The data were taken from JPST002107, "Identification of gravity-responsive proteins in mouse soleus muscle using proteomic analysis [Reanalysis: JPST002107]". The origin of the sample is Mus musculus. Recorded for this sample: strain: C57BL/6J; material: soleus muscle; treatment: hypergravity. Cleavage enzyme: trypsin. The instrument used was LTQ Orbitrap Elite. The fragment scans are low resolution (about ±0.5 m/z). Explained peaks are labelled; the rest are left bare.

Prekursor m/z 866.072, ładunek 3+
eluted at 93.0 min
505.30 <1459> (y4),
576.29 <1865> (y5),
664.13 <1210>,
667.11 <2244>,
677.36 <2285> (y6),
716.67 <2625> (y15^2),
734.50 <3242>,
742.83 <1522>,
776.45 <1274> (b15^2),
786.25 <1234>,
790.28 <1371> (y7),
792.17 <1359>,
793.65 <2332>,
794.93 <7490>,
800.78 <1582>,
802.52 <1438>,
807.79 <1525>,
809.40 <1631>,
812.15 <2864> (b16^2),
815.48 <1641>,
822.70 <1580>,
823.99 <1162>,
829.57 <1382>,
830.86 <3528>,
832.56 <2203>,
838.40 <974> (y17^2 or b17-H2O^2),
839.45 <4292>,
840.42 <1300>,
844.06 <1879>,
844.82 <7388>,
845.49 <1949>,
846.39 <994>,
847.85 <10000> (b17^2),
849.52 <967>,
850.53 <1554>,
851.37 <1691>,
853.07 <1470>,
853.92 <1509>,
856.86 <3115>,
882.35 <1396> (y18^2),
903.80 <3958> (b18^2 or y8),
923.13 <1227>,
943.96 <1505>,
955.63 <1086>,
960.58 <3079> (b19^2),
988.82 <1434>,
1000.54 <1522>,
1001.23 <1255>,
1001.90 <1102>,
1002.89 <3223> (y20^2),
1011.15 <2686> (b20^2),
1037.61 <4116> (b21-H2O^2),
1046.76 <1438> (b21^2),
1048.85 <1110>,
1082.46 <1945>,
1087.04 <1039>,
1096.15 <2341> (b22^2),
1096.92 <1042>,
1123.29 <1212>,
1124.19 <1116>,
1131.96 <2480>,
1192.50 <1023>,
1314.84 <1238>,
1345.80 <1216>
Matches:
1. C[Pyro-carbamidomethyl]DVSFLESEDGSGKGAALITAVAC[Carbamidomethyl]R [more likely than not]